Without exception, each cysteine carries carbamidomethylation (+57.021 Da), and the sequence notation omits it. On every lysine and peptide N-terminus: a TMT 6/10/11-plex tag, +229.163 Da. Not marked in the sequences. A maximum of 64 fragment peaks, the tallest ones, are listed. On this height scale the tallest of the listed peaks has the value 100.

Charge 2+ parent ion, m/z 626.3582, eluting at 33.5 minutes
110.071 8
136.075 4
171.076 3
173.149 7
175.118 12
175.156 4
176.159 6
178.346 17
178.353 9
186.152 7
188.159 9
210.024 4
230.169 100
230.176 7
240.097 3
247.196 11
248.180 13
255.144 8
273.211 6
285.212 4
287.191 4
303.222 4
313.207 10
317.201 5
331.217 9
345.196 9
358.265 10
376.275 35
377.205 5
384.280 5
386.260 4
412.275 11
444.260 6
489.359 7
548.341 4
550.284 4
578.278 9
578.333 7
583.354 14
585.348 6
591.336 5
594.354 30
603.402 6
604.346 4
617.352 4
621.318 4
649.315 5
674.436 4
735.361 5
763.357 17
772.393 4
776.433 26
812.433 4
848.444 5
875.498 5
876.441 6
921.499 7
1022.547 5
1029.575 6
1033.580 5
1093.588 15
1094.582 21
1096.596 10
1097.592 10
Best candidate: TSCANLK - 99%
Modifications: only the fixed ones; Calculated monoisotopic mass: 1250.7059 Da; Share of listed intensity explained: 39%
Peak identities:
m/z 376.275: y1
m/z 489.359: y2
m/z 603.402: y3
m/z 674.436: y4
m/z 921.499: y6
m/z 331.217: b1
m/z 578.278: b3
m/z 649.315: b4
m/z 763.357: b5
m/z 876.441: b6
m/z 358.265: y1-H2O
m/z 303.222: a1
m/z 550.284: a3
m/z 621.318: a4
m/z 735.361: a5
m/z 848.444: a6
m/z 617.352: parent-H2O 2+
m/z 230.169: intact tag

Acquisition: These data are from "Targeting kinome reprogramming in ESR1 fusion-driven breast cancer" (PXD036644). The study's record names Homo sapiens and Mus musculus. Sample details: material: patient-derived xenograft tumor; clinical group: ER-positive breast cancer; fraction: 04. The enzyme used for digestion was trypsin. Setup: LTQ Orbitrap, HCD.